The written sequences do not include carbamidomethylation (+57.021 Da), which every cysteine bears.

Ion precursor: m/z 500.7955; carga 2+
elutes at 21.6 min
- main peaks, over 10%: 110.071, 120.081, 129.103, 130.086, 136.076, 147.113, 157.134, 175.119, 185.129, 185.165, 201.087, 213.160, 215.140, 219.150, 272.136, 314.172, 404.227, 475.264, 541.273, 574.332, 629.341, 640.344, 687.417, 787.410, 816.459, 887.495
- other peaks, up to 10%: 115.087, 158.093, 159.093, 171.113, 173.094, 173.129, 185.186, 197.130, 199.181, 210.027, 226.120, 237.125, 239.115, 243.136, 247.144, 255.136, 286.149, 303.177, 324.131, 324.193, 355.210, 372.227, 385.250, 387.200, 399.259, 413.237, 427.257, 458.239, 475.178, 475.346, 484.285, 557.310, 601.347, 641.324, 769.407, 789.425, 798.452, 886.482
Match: IAELVATQR [99%]
Mods: none; Backbone bonds with an ion: 8 of 8; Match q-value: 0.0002; Observed mass: 999.576 Da
Peak identities: 157.134 a2 | 158.093 y1-NH3 | 171.113 VA internal | 173.094 AT internal | 175.119 y1 | 185.129 b2 | 185.165 LV-CO internal | 201.087 AE internal | 213.160 LV internal | 215.140 EL-CO internal | 243.136 EL internal | 286.149 y2-NH3 | 303.177 y2 | 314.172 b3 | 387.200 y3-NH3 | 399.259 a4 | 404.227 y3 | 413.237 AELV internal | 427.257 b4 | 458.239 y4-NH3 | 475.264 y4 | 557.310 y5-NH3 | 574.332 y5 | 687.417 y6 | 798.452 y7-H2O | 816.459 y7 | 887.495 y8

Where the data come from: The digestion used trypsin. Fragmentation was done with HCD.